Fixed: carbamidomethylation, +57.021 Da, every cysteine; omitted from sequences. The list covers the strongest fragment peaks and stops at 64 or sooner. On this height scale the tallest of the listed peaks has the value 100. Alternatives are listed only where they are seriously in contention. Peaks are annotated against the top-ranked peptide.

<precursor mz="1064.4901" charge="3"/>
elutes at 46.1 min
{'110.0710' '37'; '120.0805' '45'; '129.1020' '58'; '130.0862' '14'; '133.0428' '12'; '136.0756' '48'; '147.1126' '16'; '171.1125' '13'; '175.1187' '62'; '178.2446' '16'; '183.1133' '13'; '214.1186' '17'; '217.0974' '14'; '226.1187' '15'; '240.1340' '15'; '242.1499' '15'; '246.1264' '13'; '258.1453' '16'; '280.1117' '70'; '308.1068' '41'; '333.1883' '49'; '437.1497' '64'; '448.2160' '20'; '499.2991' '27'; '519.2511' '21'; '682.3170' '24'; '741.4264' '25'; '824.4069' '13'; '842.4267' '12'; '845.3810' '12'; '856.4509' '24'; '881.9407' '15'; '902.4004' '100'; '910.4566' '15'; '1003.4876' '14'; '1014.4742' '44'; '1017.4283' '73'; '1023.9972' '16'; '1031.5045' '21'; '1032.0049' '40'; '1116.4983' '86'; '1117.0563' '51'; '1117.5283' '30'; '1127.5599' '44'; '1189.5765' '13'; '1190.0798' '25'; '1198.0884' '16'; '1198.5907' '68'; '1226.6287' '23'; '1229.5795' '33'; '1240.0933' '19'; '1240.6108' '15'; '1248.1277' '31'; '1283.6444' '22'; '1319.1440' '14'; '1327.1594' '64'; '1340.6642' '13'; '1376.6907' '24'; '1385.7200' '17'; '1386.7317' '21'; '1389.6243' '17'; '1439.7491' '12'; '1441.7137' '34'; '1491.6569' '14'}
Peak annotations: y1 = 175.12 | y3 = 333.19 | y4 = 448.22 | y5 = 519.25 | y6 = 682.32 | y7 = 845.38 | y8 = 902.40 | y9 = 1017.43 | y10 = 1116.50 | y11 = 1229.58 | y12 = 1389.62 | b2 = 258.15 | b7 = 842.43 | b9 = 1014.47 | b10 = 1127.56 | b11 = 1226.63 | b12 = 1340.66 | b13 = 1439.75 | b2-H2O = 240.13 | imm(C(cam)) = 133.04 | imm(Y) = 136.08
Candidate: KEDVLQEGDIVNVDM(ox)TCIVDGYYADASR [99%]
Modifications: oxidation on M15
Calculated monoisotopic mass: 3190.4435 Da
Precursor error: +1.6 ppm
Organism: Prevotella intermedia
Measured neutral mass: 3190.448 Da
Residues whose order the peaks leave open: K1-E2, D3-E7, G8-D9, D14-T16, A26-S27
Likely co-fragmented peptide: CFEVSAVYGLGWGHVFNHRDDLEPINR, 3+, precursor 1063.18. Ions: b2 = 308.11 | b3 = 437.15 | y4 = 499.30 | y6 = 741.43 | y7 = 856.45

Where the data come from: Taxon: Prevotella intermedia ATCC 25611 = DSM 20706. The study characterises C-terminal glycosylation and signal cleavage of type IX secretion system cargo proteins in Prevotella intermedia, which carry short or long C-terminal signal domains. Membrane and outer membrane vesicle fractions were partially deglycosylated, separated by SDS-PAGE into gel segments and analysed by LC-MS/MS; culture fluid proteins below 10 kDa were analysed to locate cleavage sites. Recorded for this sample: strain: ATCC 25611; medium: brain-heart infusion and tryptic soy broth with hemin, vitamin K and cysteine; time: 24 h growth. Proteins were cut into peptides with trypsin. Measured on Orbitrap Fusion Lumos.